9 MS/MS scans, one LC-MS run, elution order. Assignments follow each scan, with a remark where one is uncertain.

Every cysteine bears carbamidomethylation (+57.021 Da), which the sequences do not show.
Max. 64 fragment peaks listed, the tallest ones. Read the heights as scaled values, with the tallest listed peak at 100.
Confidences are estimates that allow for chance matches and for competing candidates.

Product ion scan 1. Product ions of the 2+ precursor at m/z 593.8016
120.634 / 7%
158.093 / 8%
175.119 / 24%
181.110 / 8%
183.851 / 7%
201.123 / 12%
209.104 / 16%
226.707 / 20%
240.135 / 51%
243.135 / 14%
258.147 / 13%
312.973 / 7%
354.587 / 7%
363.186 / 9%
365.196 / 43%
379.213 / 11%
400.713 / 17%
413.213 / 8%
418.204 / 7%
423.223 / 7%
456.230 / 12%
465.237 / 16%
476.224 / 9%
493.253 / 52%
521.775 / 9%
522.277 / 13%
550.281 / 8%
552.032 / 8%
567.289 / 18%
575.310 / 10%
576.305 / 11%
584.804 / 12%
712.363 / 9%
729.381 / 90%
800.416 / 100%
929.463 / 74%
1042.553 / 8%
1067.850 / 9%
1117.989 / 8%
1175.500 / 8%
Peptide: GSLEAHVNGFR
Probability: 99%
Modified residues: none; Organism: Homo sapiens; Neutral mass: 1185.589 Da
Annotated peaks:
120.634 / 7% (unknown)
158.093 / 8% (y1-NH3)
175.119 / 24% (y1)
181.110 / 8% (AH-CO internal)
183.851 / 7% (unknown)
201.123 / 12% (SL internal)
209.104 / 16% (AH internal)
226.707 / 20% (unknown)
240.135 / 51% (b3-H2O)
243.135 / 14% (LE internal)
258.147 / 13% (b3)
312.973 / 7% (unknown)
354.587 / 7% (unknown)
363.186 / 9% (unknown)
365.196 / 43% (y6(2+))
379.213 / 11% (y3)
400.713 / 17% (y7(2+))
413.213 / 8% (unknown)
418.204 / 7% (unknown)
423.223 / 7% (unknown)
456.230 / 12% (y8-H2O(2+))
465.237 / 16% (y8(2+))
476.224 / 9% (y4-NH3)
493.253 / 52% (y4)
521.775 / 9% (y9(2+))
522.277 / 13% (unknown)
550.281 / 8% (unknown)
552.032 / 8% (unknown)
567.289 / 18% (unknown)
575.310 / 10% (unknown)
576.305 / 11% (unknown)
584.804 / 12% (p-H2O(2+))
712.363 / 9% (y6-NH3)
729.381 / 90% (y6)
800.416 / 100% (y7)
929.463 / 74% (y8)
1042.553 / 8% (y9)
1067.850 / 9% (unknown)
1117.989 / 8% (unknown)
1175.500 / 8% (unknown)

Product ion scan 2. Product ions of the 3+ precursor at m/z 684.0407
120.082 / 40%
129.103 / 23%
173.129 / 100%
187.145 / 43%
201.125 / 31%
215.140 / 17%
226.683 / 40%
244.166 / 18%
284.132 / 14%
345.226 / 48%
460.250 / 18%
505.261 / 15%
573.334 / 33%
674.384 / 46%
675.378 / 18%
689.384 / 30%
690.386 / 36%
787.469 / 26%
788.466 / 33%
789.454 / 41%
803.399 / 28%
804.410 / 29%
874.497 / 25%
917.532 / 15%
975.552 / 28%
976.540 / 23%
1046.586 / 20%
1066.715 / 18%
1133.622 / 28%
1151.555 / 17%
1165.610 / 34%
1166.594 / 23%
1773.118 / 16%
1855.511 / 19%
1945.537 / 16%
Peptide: KCVISTNISATSLTIDGIR at M+1
Probability: 99%
Modified residues: only the fixed ones; Organism: Homo sapiens; Neutral mass: 2049.100 Da (M+1 peak)
Annotated peaks:
120.082 / 40% (unknown)
129.103 / 23% (unknown)
173.129 / 100% (unknown)
187.145 / 43% (unknown)
201.125 / 31% (unknown)
215.140 / 17% (unknown)
226.683 / 40% (unknown)
244.166 / 18% (unknown)
284.132 / 14% (unknown)
345.226 / 48% (y3)
460.250 / 18% (y4)
505.261 / 15% (unknown)
573.334 / 33% (y5)
674.384 / 46% (y6)
675.378 / 18% (unknown)
689.384 / 30% (unknown)
690.386 / 36% (unknown)
787.469 / 26% (y7)
788.466 / 33% (y7 13C)
789.454 / 41% (unknown)
803.399 / 28% (b7)
804.410 / 29% (b7 13C)
874.497 / 25% (y8)
917.532 / 15% (unknown)
975.552 / 28% (y9)
976.540 / 23% (unknown)
1046.586 / 20% (y10)
1066.715 / 18% (unknown)
1133.622 / 28% (y11)
1151.555 / 17% (unknown)
1165.610 / 34% (unknown)
1166.594 / 23% (unknown)
1773.118 / 16% (unknown)
1855.511 / 19% (unknown)
1945.537 / 16% (unknown)

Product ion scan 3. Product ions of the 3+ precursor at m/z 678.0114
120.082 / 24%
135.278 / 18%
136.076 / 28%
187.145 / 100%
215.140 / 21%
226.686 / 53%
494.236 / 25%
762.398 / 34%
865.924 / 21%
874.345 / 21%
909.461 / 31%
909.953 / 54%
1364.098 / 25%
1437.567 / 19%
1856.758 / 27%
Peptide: TLSFSSDNIAVLSAAADSIK + a sodium ion in place of a proton (+21.982 Da) (site open)
Probability: 40%
Competing matches: another sequence or form, probability 60%
Neutral mass: 2031.012 Da
Annotated peaks:
120.082 / 24% (Imm-F)
135.278 / 18% (unknown)
136.076 / 28% (unknown)
187.145 / 100% (a2)
215.140 / 21% (b2)
226.686 / 53% (unknown)
494.236 / 25% (unknown)
762.398 / 34% (y8)
865.924 / 21% (y17(2+))
874.345 / 21% (b8)
909.461 / 31% (y18(2+))
909.953 / 54% (unknown)
1364.098 / 25% (unknown)
1437.567 / 19% (unknown)
1856.758 / 27% (unknown)

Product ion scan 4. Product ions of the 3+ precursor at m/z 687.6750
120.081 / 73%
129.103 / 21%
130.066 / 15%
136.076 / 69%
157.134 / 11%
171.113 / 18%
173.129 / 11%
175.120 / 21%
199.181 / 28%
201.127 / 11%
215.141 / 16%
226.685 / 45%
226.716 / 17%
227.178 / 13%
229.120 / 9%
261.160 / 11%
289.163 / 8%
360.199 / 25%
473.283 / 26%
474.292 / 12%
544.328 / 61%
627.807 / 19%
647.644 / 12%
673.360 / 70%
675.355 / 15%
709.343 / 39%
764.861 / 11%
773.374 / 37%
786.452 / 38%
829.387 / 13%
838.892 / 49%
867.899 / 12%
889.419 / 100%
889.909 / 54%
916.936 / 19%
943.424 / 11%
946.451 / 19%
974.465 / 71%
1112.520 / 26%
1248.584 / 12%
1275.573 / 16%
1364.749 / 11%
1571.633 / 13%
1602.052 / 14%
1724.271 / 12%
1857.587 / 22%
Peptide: LGLTMQYPEGYLEALANR and a sodium ion in place of a proton (+21.982 Da), position not fixed by the fragments
Probability: 90%
Organism: Homo sapiens; Neutral mass: 2060.003 Da
Annotated peaks:
120.081 / 73% (unknown)
129.103 / 21% (unknown)
130.066 / 15% (unknown)
136.076 / 69% (Imm-Y)
157.134 / 11% (unknown)
171.113 / 18% (b2)
173.129 / 11% (unknown)
175.120 / 21% (y1)
199.181 / 28% (unknown)
201.127 / 11% (unknown)
215.141 / 16% (LT internal)
226.685 / 45% (unknown)
226.716 / 17% (unknown)
227.178 / 13% (unknown)
229.120 / 9% (unknown)
261.160 / 11% (unknown)
289.163 / 8% (y2)
360.199 / 25% (y3)
473.283 / 26% (y4)
474.292 / 12% (unknown)
544.328 / 61% (y5)
627.807 / 19% (y11(2+))
647.644 / 12% (unknown)
673.360 / 70% (y6)
675.355 / 15% (unknown)
709.343 / 39% (y12(2+))
764.861 / 11% (y13-NH3(2+))
773.374 / 37% (y13(2+))
786.452 / 38% (y7)
829.387 / 13% (unknown)
838.892 / 49% (y14(2+))
867.899 / 12% (unknown)
889.419 / 100% (y15(2+))
889.909 / 54% (unknown)
916.936 / 19% (unknown)
943.424 / 11% (unknown)
946.451 / 19% (unknown)
974.465 / 71% (y17(2+))
1112.520 / 26% (b10)
1248.584 / 12% (unknown)
1275.573 / 16% (b11)
1364.749 / 11% (unknown)
1571.633 / 13% (unknown)
1602.052 / 14% (unknown)
1724.271 / 12% (unknown)
1857.587 / 22% (unknown)

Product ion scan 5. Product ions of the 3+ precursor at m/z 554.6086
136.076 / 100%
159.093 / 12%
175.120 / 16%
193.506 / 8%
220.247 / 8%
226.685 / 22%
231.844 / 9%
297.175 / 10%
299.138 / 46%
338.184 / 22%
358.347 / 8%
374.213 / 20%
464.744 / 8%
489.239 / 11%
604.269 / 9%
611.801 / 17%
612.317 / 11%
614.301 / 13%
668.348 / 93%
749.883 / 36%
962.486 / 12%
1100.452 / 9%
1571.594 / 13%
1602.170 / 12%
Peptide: YYLIQLLEDDAQR plus a sodium ion in place of a proton (+21.982 Da), site not determined
Probability: 90%
Organism: Homo sapiens; Neutral mass: 1660.804 Da
Annotated peaks:
136.076 / 100% (Imm-Y)
159.093 / 12% (unknown)
175.120 / 16% (y1)
193.506 / 8% (unknown)
220.247 / 8% (unknown)
226.685 / 22% (unknown)
231.844 / 9% (unknown)
297.175 / 10% (unknown)
299.138 / 46% (a2)
338.184 / 22% (unknown)
358.347 / 8% (unknown)
374.213 / 20% (y3)
464.744 / 8% (unknown)
489.239 / 11% (y4)
604.269 / 9% (y5)
611.801 / 17% (y10(2+))
612.317 / 11% (unknown)
614.301 / 13% (unknown)
668.348 / 93% (y11(2+))
749.883 / 36% (y12(2+))
962.486 / 12% (unknown)
1100.452 / 9% (unknown)
1571.594 / 13% (unknown)
1602.170 / 12% (unknown)

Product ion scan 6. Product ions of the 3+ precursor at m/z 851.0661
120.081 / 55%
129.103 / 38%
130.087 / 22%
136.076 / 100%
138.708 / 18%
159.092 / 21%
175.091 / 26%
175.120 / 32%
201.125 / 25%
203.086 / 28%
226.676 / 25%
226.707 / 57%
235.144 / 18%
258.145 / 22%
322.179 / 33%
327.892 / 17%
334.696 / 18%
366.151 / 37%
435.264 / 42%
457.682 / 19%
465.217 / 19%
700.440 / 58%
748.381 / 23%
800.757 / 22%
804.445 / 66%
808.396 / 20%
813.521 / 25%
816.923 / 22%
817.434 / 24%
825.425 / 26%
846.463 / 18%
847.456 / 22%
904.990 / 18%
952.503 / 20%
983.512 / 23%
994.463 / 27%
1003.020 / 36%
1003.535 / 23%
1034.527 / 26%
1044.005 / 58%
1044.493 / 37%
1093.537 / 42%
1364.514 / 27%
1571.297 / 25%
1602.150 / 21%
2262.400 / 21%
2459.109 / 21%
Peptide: MAYVVDLDDEYADTDIPTTLIR with a sodium ion in place of a proton (+21.982 Da); the site is not settled
Probability: 40%
Competing matches: another sequence or form, probability 60%
Neutral mass: 2550.176 Da
Annotated peaks:
120.081 / 55% (unknown)
129.103 / 38% (unknown)
130.087 / 22% (unknown)
136.076 / 100% (Imm-Y)
138.708 / 18% (unknown)
159.092 / 21% (unknown)
175.091 / 26% (a2)
175.120 / 32% (y1)
201.125 / 25% (unknown)
203.086 / 28% (b2)
226.676 / 25% (unknown)
226.707 / 57% (unknown)
235.144 / 18% (unknown)
258.145 / 22% (unknown)
322.179 / 33% (unknown)
327.892 / 17% (unknown)
334.696 / 18% (unknown)
366.151 / 37% (b3)
435.264 / 42% (unknown)
457.682 / 19% (unknown)
465.217 / 19% (b4)
700.440 / 58% (y6)
748.381 / 23% (unknown)
800.757 / 22% (unknown)
804.445 / 66% (unknown)
808.396 / 20% (unknown)
813.521 / 25% (y7)
816.923 / 22% (unknown)
817.434 / 24% (unknown)
825.425 / 26% (unknown)
846.463 / 18% (unknown)
847.456 / 22% (unknown)
904.990 / 18% (unknown)
952.503 / 20% (unknown)
983.512 / 23% (unknown)
994.463 / 27% (y17(2+))
1003.020 / 36% (unknown)
1003.535 / 23% (unknown)
1034.527 / 26% (unknown)
1044.005 / 58% (y18(2+))
1044.493 / 37% (unknown)
1093.537 / 42% (y19(2+))
1364.514 / 27% (unknown)
1571.297 / 25% (unknown)
1602.150 / 21% (unknown)
2262.400 / 21% (unknown)
2459.109 / 21% (unknown)

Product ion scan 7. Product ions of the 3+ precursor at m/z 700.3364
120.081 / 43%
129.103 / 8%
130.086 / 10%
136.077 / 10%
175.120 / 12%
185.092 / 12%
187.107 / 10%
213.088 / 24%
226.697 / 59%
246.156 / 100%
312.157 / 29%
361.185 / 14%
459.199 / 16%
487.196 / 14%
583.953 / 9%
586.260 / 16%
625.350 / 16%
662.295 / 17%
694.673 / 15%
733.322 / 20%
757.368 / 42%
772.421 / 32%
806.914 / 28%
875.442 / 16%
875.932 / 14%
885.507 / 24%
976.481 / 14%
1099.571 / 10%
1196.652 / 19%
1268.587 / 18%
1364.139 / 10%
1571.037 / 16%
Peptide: unidentified
Neutral mass: 2097.987 Da

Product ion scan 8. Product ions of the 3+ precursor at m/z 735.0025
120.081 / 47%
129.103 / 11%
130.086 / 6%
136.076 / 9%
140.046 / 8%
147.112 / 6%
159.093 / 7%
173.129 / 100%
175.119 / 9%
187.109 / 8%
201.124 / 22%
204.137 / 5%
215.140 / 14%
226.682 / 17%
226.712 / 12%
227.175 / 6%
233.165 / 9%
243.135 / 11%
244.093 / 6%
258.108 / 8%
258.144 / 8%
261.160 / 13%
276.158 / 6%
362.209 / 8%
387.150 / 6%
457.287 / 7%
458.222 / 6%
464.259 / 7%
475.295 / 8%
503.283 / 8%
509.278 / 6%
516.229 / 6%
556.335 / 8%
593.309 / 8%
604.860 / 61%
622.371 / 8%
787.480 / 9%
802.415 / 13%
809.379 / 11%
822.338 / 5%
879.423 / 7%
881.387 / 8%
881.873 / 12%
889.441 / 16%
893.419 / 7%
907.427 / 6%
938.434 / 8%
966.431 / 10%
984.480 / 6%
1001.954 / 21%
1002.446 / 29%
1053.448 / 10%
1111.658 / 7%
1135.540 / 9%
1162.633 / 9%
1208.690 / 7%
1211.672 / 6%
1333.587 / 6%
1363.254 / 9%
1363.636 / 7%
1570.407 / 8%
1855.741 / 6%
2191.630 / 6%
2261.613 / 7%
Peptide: SIAGIDQWLEVFCEQEEK plus a sodium ion in place of a proton (+21.982 Da), site not determined
Probability: 40%
Competing matches: another sequence or form, probability 60%
Neutral mass: 2201.986 Da
Annotated peaks:
120.081 / 47% (Imm-F)
129.103 / 11% (y1-H2O)
130.086 / 6% (y1-NH3)
136.076 / 9% (unknown)
140.046 / 8% (unknown)
147.112 / 6% (y1)
159.093 / 7% (Imm-W)
173.129 / 100% (a2)
175.119 / 9% (unknown)
187.109 / 8% (unknown)
201.124 / 22% (b2)
204.137 / 5% (unknown)
215.140 / 14% (unknown)
226.682 / 17% (unknown)
226.712 / 12% (unknown)
227.175 / 6% (unknown)
233.165 / 9% (unknown)
243.135 / 11% (unknown)
244.093 / 6% (unknown)
258.108 / 8% (unknown)
258.144 / 8% (y2-H2O)
261.160 / 13% (unknown)
276.158 / 6% (y2)
362.209 / 8% (unknown)
387.150 / 6% (unknown)
457.287 / 7% (unknown)
458.222 / 6% (unknown)
464.259 / 7% (unknown)
475.295 / 8% (unknown)
503.283 / 8% (unknown)
509.278 / 6% (unknown)
516.229 / 6% (y4-NH3)
556.335 / 8% (unknown)
593.309 / 8% (unknown)
604.860 / 61% (unknown)
622.371 / 8% (unknown)
787.480 / 9% (unknown)
802.415 / 13% (unknown)
809.379 / 11% (unknown)
822.338 / 5% (y6)
879.423 / 7% (unknown)
881.387 / 8% (y13(2+))
881.873 / 12% (unknown)
889.441 / 16% (unknown)
893.419 / 7% (b8)
907.427 / 6% (unknown)
938.434 / 8% (unknown)
966.431 / 10% (y15(2+))
984.480 / 6% (unknown)
1001.954 / 21% (y16(2+))
1002.446 / 29% (unknown)
1053.448 / 10% (unknown)
1111.658 / 7% (unknown)
1135.540 / 9% (b10)
1162.633 / 9% (unknown)
1208.690 / 7% (unknown)
1211.672 / 6% (unknown)
1333.587 / 6% (unknown)
1363.254 / 9% (unknown)
1363.636 / 7% (unknown)
1570.407 / 8% (unknown)
1855.741 / 6% (unknown)
2191.630 / 6% (unknown)
2261.613 / 7% (unknown)

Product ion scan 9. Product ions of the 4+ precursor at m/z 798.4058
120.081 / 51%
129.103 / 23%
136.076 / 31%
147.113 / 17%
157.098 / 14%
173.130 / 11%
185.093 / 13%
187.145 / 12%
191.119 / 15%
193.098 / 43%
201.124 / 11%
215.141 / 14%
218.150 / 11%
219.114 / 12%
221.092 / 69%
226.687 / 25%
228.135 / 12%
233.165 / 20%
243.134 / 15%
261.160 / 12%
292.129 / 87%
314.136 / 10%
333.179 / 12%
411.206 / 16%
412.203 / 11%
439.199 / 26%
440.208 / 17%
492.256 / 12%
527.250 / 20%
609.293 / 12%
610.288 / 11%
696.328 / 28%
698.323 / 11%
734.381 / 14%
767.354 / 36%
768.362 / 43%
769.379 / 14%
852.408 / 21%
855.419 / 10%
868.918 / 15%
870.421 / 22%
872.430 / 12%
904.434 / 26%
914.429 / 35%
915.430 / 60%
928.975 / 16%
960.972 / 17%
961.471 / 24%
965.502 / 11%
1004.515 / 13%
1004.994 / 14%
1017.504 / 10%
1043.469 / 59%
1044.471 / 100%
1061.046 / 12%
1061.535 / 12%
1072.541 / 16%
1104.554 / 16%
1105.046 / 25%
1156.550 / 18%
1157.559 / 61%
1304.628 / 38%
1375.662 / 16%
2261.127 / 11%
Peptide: SPENVIETISSLLASVTLDLSQYAM[Oxidation]DIVK with a potassium ion in place of a proton (+37.956 Da) (unlocalised)
Probability: 90%
Organism: Homo sapiens; Neutral mass: 3189.594 Da
Annotated peaks:
120.081 / 51% (unknown)
129.103 / 23% (y1-H2O)
136.076 / 31% (Imm-Y)
147.113 / 17% (y1)
157.098 / 14% (a2)
173.130 / 11% (unknown)
185.093 / 13% (b2)
187.145 / 12% (unknown)
191.119 / 15% (unknown)
193.098 / 43% (unknown)
201.124 / 11% (unknown)
215.141 / 14% (unknown)
218.150 / 11% (unknown)
219.114 / 12% (unknown)
221.092 / 69% (unknown)
226.687 / 25% (unknown)
228.135 / 12% (unknown)
233.165 / 20% (unknown)
243.134 / 15% (unknown)
261.160 / 12% (unknown)
292.129 / 87% (unknown)
314.136 / 10% (b3)
333.179 / 12% (unknown)
411.206 / 16% (unknown)
412.203 / 11% (unknown)
439.199 / 26% (unknown)
440.208 / 17% (unknown)
492.256 / 12% (y8(2+))
527.250 / 20% (b5)
609.293 / 12% (unknown)
610.288 / 11% (unknown)
696.328 / 28% (unknown)
698.323 / 11% (unknown)
734.381 / 14% (unknown)
767.354 / 36% (y13-NH3(2+))
768.362 / 43% (unknown)
769.379 / 14% (b7)
852.408 / 21% (b8-H2O)
855.419 / 10% (y7)
868.918 / 15% (y15(2+))
870.421 / 22% (b8)
872.430 / 12% (y16-CH4SO(2+))
904.434 / 26% (y16(2+))
914.429 / 35% (unknown)
915.430 / 60% (unknown)
928.975 / 16% (y17-CH4SO(2+))
960.972 / 17% (y17(2+))
961.471 / 24% (y17(2+) 13C)
965.502 / 11% (b9-H2O)
1004.515 / 13% (unknown)
1004.994 / 14% (unknown)
1017.504 / 10% (y18(2+))
1043.469 / 59% (unknown)
1044.471 / 100% (unknown)
1061.046 / 12% (y19(2+))
1061.535 / 12% (unknown)
1072.541 / 16% (unknown)
1104.554 / 16% (y20(2+))
1105.046 / 25% (unknown)
1156.550 / 18% (unknown)
1157.559 / 61% (b11)
1304.628 / 38% (unknown)
1375.662 / 16% (unknown)
2261.127 / 11% (unknown)

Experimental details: The specimen is from Homo sapiens. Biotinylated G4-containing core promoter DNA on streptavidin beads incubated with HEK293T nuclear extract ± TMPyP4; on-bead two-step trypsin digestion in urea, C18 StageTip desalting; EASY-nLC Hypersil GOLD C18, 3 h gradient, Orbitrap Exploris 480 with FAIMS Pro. Sample conditions: strain: HEK293T; material: nuclear extract; extract: pull-down with biotinylated G4-containing core promoter DNA; treatment: TMPyP4; dose: 20 µM. Proteins were digested with trypsin. Data were collected with HCD fragmentation on Orbitrap Exploris 480.